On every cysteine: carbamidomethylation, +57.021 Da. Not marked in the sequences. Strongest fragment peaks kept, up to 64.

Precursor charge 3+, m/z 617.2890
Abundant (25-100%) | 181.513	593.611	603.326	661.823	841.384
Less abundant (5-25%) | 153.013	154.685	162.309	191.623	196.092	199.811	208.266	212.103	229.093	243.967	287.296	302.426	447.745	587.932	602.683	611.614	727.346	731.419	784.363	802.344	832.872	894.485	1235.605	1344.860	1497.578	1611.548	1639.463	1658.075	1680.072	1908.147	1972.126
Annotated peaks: 603.326 [y4], 731.419 [y5], 894.485 [y6], 447.745 [y6^2], 1235.605 [y9], 661.823 [y10^2], 727.346 [y11^2], 784.363 [y12^2], 841.384 [y13^2], 593.611 [y14^3], 832.872 [y13-NH3^2], 611.614 [precursor-NH3^3]
Ranking:
1. APNNMSPDEYKEWLR (0.99)
Theoretical neutral mass: 1848.8465 Da
Precursor error: -0.7 ppm
Explained intensity: 52%
Backbone bonds with an ion: 9 of 14
Source protein: Uncharacterized protein (CHLRE_10g442350v5, A0A2K3DAL2)
Location: 13-27
Order not shown by the fragments: P7-E9, E12-R15

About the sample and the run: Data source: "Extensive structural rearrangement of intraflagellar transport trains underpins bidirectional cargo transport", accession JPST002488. The biological material was derived from Chlamydomonas reinhardtii. The sample: strain: CC-4422 (dhc1b-3, mt+); genotype: dhc1b-3 temperature-sensitive dynein-2 heavy chain mutant; material: cilia; treatment: 34 °C for 10 hours, in situ DSSO cross-linking; medium: Tris-acetate-phosphate (TAP); extract: DSSO cross-linked peptides, size exclusion chromatography fraction; fraction: SEC B12. enzyme=trypsin. Instrument for these spectra: Orbitrap Eclipse.